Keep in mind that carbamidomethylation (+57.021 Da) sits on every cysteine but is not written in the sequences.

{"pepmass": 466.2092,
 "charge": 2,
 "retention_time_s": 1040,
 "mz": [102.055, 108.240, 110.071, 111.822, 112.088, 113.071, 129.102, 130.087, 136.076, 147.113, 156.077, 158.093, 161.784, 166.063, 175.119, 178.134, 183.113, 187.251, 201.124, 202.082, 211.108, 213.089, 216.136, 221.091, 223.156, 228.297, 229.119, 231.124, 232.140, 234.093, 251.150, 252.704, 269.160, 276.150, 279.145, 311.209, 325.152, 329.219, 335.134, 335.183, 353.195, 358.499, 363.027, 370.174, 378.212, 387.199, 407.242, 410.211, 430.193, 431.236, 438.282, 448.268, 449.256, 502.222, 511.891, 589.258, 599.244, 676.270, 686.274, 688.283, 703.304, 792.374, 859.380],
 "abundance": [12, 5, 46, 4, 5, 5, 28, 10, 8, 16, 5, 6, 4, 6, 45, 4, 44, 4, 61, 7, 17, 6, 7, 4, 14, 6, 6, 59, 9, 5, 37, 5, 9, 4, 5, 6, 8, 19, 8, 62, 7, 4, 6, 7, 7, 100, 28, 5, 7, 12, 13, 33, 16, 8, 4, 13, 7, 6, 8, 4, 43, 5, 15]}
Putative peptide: EVNSDPDR (prob. 0.99)
Modified residues: none
Matched intensity: 35%
Cleavages seen: 5 of 7
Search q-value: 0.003
Protein match: Rab proteins geranylgeranyltransferase component A (101740100, A0A8R1WKF3)
Neutral mass: 930.404 Da
Order not fixed by the main ion series: E1-V2, P6-D7
Peak annotations: 102.055 [a1], 112.088 [immonium R-17], 158.093 [y1-17], 175.119 [y1], 201.124 [a2], 211.108 [b2-18], 229.119 [b2], 325.152 [b3-18], 370.174 [y3-17], 387.199 [y3], 430.193 [b4], 502.222 [y4], 589.258 [y5], 686.274 [y6-17], 703.304 [y6]

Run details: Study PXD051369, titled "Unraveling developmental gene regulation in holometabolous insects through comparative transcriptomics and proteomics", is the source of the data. The biological source of the sample is Bombyx mori. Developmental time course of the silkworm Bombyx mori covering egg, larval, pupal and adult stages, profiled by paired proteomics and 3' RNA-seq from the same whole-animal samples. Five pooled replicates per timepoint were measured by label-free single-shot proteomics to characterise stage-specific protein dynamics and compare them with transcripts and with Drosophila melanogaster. Conditions of this sample: material: whole animal; time: egg, freshly laid (white); stage: egg. The peptides come from proteins digested with trypsin. Spectra were recorded on Orbitrap Exploris 480 using HCD fragmentation.